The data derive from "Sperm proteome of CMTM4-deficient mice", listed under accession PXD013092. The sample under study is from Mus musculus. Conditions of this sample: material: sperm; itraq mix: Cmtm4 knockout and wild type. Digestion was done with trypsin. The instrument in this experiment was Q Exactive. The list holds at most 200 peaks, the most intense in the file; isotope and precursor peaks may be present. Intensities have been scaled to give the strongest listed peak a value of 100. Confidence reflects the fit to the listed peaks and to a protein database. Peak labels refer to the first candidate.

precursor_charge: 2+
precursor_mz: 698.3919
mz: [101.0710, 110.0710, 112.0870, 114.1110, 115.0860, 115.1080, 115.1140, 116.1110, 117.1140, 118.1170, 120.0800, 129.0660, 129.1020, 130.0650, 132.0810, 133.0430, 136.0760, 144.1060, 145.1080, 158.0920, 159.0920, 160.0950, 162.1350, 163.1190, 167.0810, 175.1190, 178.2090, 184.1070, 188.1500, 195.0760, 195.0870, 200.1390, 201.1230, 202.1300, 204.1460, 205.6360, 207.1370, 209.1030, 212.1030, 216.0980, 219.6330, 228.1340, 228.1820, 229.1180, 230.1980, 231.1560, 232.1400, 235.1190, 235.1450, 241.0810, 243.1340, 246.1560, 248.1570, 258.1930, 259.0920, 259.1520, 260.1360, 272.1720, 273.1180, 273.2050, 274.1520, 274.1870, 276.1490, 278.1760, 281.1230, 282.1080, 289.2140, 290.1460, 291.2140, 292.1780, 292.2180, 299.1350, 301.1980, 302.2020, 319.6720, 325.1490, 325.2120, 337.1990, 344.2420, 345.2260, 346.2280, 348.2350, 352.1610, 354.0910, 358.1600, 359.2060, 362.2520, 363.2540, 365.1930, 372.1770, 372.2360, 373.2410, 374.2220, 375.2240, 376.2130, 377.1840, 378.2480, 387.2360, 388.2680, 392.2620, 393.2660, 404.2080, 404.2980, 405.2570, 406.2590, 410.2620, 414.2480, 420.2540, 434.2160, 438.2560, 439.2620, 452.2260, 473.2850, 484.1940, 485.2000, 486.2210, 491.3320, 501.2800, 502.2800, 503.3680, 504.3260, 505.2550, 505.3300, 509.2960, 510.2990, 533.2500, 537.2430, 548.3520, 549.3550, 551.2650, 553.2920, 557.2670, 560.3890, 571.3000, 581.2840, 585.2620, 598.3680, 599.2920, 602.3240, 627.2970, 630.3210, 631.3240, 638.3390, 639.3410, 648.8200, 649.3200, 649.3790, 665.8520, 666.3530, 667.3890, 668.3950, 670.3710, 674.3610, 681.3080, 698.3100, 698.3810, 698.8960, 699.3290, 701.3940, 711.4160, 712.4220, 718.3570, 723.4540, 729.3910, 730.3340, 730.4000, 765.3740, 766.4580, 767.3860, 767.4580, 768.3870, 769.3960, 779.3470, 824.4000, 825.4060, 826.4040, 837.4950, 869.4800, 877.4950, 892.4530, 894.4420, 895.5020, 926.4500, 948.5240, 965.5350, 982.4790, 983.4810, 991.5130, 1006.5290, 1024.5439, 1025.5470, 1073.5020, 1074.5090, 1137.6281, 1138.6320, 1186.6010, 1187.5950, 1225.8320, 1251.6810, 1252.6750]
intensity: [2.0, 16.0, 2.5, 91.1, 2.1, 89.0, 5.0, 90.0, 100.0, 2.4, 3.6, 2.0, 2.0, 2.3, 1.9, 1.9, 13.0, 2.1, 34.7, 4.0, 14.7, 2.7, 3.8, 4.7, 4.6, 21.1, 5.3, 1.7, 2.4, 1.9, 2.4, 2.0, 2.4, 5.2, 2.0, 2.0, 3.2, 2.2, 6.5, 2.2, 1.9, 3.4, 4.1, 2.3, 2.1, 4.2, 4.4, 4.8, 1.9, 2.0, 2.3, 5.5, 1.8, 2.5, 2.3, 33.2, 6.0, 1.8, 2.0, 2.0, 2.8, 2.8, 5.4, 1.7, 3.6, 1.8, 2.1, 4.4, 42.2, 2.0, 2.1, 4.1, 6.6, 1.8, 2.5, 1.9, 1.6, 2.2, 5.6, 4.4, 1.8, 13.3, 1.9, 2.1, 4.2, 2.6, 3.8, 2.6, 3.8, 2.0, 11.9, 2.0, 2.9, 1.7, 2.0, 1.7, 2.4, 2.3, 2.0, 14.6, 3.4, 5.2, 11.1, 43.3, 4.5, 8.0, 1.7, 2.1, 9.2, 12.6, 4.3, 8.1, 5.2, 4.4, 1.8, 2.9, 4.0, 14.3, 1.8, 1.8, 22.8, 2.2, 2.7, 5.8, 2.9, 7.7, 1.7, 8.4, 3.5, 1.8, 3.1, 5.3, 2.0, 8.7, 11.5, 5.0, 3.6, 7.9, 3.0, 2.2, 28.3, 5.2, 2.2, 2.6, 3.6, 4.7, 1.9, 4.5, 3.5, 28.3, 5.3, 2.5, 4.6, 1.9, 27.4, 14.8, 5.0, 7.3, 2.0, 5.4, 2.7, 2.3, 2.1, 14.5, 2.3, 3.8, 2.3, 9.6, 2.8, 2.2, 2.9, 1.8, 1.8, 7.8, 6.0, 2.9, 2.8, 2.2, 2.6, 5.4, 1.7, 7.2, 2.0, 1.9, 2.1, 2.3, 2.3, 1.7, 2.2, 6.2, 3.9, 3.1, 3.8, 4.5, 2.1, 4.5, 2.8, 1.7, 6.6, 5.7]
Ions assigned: y1 (291.2140), y2 (348.2350), y3 (405.2570), y4 (504.3260), y5 (667.3890), y6 (766.4580), y7 (895.5020), y8 (1024.5439), y9 (1137.6281), b1 (259.1520), b2 (372.2360), b3 (501.2800), b4 (630.3210), b5 (729.3910), b6 (892.4530), b7 (991.5130), y1-18 (273.2050), y1-17 (274.1870), y7-18 (877.4950), y8-18 (1006.5290), a1 (231.1560), a2 (344.2420), a3 (473.2850), a4 (602.3240), a5 (701.3940), internal EV-28 (201.1230), internal EV (229.1180), internal EE-18 (241.0810), internal IE (243.1340), internal EE (259.0920), internal EEV (358.1600), internal IEE (372.1770), internal YVGG (377.1840), Y immonium (136.0760), whole tag (145.1080), reporter ion (114.1110), reporter ion (115.1080), reporter ion (115.1140), reporter ion (116.1110), reporter ion (117.1140), reporter ion 13C (118.1170), y1 13C (292.2180), b2 13C (373.2410), y3 13C (406.2590), b3 13C (502.2800), y4 13C (505.3300), b4 13C (631.3240), y5 13C (668.3950), b5 13C (730.4000), y6 13C (767.4580), y8 13C (1025.5470), y9 13C (1138.6320)
Assignment: (+144.10)-NIEEVYVGGK(+144.10)
Estimated confidence: near certain, 99%
Mass error: +3.1 ppm | Backbone bonds with an ion: 9 of 9 | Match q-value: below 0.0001 | Protein's organism: Mus musculus | Observed mass: 1394.769 Da | Order taken from the database: none